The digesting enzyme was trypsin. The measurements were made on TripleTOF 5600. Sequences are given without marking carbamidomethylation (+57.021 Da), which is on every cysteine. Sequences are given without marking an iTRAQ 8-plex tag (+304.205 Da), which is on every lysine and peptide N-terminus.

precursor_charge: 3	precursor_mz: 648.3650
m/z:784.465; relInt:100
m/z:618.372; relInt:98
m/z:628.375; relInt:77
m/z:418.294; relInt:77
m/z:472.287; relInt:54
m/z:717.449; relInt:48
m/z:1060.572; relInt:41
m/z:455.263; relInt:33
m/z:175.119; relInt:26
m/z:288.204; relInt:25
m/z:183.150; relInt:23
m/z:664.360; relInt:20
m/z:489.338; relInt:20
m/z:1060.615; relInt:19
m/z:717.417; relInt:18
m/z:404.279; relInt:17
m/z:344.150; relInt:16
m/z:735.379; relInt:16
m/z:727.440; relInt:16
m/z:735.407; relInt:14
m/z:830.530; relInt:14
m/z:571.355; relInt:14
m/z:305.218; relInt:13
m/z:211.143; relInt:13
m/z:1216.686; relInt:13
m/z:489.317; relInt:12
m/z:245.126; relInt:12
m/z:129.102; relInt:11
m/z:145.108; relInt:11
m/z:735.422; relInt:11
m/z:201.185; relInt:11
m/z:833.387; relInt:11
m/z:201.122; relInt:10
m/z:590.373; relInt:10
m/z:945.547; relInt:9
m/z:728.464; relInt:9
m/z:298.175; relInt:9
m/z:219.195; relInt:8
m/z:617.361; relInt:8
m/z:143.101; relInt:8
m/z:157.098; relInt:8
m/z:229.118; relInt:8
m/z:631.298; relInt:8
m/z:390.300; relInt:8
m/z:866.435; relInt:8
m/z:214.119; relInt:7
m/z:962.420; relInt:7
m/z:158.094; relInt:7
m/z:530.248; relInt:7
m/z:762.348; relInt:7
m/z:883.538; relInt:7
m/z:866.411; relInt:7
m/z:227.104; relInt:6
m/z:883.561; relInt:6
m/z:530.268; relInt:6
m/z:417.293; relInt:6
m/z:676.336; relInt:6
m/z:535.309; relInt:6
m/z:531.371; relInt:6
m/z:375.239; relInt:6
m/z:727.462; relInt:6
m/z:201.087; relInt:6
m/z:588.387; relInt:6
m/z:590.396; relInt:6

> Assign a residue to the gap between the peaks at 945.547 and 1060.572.
Here the gap is 115.025, a match for aspartate (D) with its residue mass of 115.027.

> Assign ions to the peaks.
y(1) +R at 175.119 | y(3) +LS at 375.239 | y(4) +P at 472.287 | y(5) +V at 571.355 | y(6) +G at 628.375 | y(7) +V at 727.440 | y(8) +G at 784.465 | y(9) +V at 883.538 | b(1) +L at 418.294 | b(2) +A at 489.338 | b(3) +E at 618.372 | b(4) +V at 717.449 | b(5) +L at 830.530 | b(6) +D at 945.547 | b(7) +D at 1060.572 | b(9) +VG at 1216.686 | y(1)-NH3 at 158.094 | y(2)-NH3 at 245.126 | y(4)-NH3 at 455.263 | a(1) at 390.300 | a(3) at 590.373 | int VG-CO at 129.102 | int VG at 157.098 | int PL-CO at 183.150 | int AE at 201.087 | int LS at 201.122 | int PL at 211.143 | int GVG at 214.119 | int EV at 229.118 | int PLS at 298.175

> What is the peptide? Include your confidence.
LAEVLDDVGVGVPLSR (very strong)

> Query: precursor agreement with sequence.
The m/z calculates to 648.3753, so the error is -16.0 ppm.

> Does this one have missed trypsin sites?
There are none.

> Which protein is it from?
C2 domain-containing protein (Ahy_A05g021939, A0A445CZ41), residues 97 to 112.